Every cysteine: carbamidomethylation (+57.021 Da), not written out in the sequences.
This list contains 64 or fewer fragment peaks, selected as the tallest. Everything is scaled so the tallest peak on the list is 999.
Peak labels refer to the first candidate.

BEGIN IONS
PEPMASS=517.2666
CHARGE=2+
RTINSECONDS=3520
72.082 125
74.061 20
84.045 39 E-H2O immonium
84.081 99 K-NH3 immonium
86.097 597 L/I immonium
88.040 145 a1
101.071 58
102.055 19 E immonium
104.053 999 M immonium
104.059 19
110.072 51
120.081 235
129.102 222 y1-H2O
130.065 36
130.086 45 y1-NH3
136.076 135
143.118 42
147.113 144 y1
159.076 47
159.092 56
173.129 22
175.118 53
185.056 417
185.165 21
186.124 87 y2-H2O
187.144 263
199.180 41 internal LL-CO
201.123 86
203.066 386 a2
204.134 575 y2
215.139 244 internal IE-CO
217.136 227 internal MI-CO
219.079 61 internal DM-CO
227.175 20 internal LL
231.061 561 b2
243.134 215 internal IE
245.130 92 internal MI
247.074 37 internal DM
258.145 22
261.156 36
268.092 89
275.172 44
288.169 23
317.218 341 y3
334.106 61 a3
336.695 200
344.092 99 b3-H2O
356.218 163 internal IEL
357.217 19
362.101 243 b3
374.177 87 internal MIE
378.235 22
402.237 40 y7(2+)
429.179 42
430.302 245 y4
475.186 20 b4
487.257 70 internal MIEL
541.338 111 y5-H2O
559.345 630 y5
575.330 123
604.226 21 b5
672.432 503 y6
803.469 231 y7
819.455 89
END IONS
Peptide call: DDMIELLGK [0.99]
Chemical formula: C44H76N10O16S
Mass error: +2.4 ppm
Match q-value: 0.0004
Protein: AAA+ ATPase domain-containing protein (PSYICH_LOCUS7359, A0A9P0CQK3)
Stretches of unproven order: none

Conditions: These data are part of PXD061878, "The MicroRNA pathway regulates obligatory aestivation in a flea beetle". The material is from Psylliodes chrysocephalus. Experimental condition: material: whole body, adult females (pool of 4). Cleavage enzyme: trypsin. Which instrument and fragmentation? Q Exactive and HCD.